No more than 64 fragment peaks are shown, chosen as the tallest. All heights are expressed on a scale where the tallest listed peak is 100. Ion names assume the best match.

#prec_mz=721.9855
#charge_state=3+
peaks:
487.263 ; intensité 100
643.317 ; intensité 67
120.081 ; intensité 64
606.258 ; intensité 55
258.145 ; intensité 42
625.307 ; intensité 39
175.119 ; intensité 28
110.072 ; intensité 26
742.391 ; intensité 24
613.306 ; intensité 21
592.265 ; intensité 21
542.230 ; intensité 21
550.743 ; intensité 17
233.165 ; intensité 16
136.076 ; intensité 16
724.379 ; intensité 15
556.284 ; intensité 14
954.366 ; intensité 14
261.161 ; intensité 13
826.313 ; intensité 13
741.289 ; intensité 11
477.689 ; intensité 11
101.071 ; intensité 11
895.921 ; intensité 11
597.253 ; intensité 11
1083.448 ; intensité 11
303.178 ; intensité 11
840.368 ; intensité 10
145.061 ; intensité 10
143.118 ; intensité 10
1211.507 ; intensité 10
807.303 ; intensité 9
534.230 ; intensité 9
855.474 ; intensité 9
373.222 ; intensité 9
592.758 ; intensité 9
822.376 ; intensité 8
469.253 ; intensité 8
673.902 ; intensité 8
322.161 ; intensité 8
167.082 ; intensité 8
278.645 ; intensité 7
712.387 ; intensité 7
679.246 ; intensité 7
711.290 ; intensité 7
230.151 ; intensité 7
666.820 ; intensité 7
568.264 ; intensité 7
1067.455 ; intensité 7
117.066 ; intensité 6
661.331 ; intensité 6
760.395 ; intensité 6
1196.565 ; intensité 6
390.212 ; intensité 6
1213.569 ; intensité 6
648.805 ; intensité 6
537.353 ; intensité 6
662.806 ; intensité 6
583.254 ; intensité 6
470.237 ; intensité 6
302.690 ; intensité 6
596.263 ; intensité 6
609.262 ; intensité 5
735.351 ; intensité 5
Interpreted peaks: 175.119: y1 | 303.178: y2 | 390.212: y3 | 487.263: y4 | 741.289: y6 | 840.368: y7 | 145.061: b2 | 258.145: b3 | 1083.448: b10 | 542.230: b10²⁺ | 1211.507: b11 | 606.258: b11²⁺ | 662.806: b12²⁺ | 469.253: y4-H2O | 470.237: y4-NH3 | 556.284: y5-H3PO4 | 278.645: y5-H3PO4²⁺ | 643.317: y6-H3PO4 | 322.161: y6-H3PO4²⁺ | 742.391: y7-H3PO4 | 855.474: y8-H3PO4 | 1213.569: y11-H3PO4 | 597.253: b11-H2O²⁺ | 117.066: a2 | 230.151: a3 | 233.165: int(IF-CO) | 261.161: int(IF) | 101.071: immonium Q | 110.072: immonium H | 120.081: immonium F
Best hit: SGIFSSHHDDQLVSS(ph)PSQR
Confidence in the match: 98%
Chemical formula: C87H135N28O35P | Precursor error: -1.6 ppm | Precursor neutral mass: 2162.935 Da | Stretches of unproven order: S1-G2, F4-D10, S14-S15

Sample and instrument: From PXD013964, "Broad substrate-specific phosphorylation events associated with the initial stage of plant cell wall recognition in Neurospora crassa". Sample species: Neurospora crassa. Conditions of this sample: strain: FGSC 2489; genotype: wild type; medium: Vogel's salts, pre-grown on 2% sucrose; treatment: cellobiose; dose: 0.5%; time: 2 minute; extract: IMAC phosphopeptide enrichment. Spectra from Q Exactive.